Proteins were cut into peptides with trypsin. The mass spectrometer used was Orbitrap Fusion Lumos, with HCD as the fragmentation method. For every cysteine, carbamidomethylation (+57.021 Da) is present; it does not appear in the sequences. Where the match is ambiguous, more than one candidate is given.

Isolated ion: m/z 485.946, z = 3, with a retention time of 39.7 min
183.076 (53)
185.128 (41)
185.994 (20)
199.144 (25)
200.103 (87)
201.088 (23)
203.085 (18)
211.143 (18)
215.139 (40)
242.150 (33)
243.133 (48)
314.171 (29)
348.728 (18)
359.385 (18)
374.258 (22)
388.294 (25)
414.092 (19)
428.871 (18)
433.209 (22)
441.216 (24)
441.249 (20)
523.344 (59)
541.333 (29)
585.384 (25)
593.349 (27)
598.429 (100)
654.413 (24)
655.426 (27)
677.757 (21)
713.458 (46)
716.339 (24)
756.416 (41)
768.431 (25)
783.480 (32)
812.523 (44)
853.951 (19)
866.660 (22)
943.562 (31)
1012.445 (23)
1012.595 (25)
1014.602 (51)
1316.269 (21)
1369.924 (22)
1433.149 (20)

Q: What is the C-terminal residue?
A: The residue is lysine (K).

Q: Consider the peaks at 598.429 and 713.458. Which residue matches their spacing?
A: Here the gap is 115.029, a match for aspartate (D) with its residue mass of 115.027.

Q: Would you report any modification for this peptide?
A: The answer is no.

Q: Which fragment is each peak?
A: b2-NH3 (183.076), b2 (200.103), internal-LEA (314.171), y3 (388.294), y5 (598.429), y6 (713.458), y7 (812.523), y8 (943.562), y9 (1014.602)

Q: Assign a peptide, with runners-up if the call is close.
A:
- AQLEAMVDPLIKK: 99%

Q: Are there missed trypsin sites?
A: missed=1; after K12.

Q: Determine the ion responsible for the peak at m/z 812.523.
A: At m/z 812.523: y7, corresponding to the last 7 residues (VDPLIKK), charge 1+.

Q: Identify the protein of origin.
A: Iron-sulfur cluster biogenesis chaperone, mitochondrial (CTHT_0033740, G0S5V3, Chaetomium thermophilum), residues 337 to 349.